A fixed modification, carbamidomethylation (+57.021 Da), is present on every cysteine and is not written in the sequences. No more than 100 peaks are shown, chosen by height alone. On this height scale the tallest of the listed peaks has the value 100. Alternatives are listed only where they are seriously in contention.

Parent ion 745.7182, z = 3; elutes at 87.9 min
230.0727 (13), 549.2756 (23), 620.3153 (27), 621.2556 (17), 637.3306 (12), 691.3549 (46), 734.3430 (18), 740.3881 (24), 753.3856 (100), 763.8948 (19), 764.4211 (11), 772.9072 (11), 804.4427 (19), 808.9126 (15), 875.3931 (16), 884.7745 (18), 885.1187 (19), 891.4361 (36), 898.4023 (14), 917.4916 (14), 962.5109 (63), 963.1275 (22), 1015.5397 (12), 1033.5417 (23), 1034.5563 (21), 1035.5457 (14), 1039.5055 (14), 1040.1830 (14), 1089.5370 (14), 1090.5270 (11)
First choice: NDYDLIVAGAGLAGTLAATMAAR, strong, 90%
Calculated monoisotopic mass: 2234.1365 Da
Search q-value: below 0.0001
Observed mass: 2234.133 Da
Explained peaks:
962.5109,y10
691.3549,y7
620.3153,y6
549.2756,y5
1033.5417,y11
804.4427,y8
734.3430,b6
621.2556,b5
1089.5370,b11
230.0727,b2
1015.5397,y11-18

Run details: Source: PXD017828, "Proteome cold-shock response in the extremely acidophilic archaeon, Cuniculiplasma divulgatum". The sample was taken from Cuniculiplasma divulgatum. Sample details: strain: S5 (JCM 30642T); material: cells; medium: modified DSMZ medium 88. enzyme=trypsin.